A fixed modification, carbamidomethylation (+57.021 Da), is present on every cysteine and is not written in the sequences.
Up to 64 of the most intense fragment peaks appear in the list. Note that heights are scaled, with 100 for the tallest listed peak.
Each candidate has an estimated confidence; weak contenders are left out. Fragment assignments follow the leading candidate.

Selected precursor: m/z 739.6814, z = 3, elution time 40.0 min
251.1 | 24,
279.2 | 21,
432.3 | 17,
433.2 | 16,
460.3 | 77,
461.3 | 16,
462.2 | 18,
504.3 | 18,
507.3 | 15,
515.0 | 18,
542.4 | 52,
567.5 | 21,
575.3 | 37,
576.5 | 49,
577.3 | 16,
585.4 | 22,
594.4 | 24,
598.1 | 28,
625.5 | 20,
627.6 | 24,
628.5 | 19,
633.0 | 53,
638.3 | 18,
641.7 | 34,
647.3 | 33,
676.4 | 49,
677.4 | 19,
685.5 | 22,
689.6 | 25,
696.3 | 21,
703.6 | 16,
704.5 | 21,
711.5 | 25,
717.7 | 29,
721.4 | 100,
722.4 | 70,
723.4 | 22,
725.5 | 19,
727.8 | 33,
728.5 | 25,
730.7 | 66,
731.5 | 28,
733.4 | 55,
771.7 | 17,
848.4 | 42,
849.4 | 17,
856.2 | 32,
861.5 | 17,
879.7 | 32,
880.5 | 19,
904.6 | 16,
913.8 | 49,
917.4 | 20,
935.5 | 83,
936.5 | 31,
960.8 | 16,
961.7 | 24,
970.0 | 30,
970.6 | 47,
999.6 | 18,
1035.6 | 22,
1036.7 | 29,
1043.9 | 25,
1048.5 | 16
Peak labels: {"460.3": "y4", "575.3": "y5 +D", "676.4": "y6 +T", "733.4": "y7 +G", "848.4": "y8 +D", "935.5": "y9 +S", "1048.5": "y10 +I", "730.7": "y14²⁺", "856.2": "y16²⁺ +LH", "913.8": "y17²⁺ +D", "970.0": "y18²⁺ +I", "647.3": "y18³⁺", "1043.9": "y19²⁺ +F", "279.2": "b2 +MF", "507.3": "b4 +ID", "585.4": "b10²⁺", "641.7": "b11²⁺ +I", "685.5": "b12²⁺ +S", "771.7": "b14²⁺ +DG", "879.7": "b16²⁺ +TD", "917.4": "y9-H2O", "576.5": "b10-H2O²⁺", "633.0": "b11-H2O²⁺", "251.1": "a2", "461.3": "y4 iso1", "677.4": "y6 iso1", "849.4": "y8 iso1", "936.5": "y9 iso1"}
Proposed sequence: MFIDLHTHSSISDGTDSPTR, probability 99%
Elemental formula: C93H145N27O34S
Theoretical neutral mass: 2216.0168 Da
Precursor error: +2.5 ppm
Intensity explained: 51%
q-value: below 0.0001
Measured neutral mass: 2216.022 Da

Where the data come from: organism=Cutibacterium granulosum DSM 20700. The protease used was trypsin. Instrument: Orbitrap Fusion Lumos (fragmentation by CID). Low-resolution MS/MS; allow 0.5 m/z on fragment masses.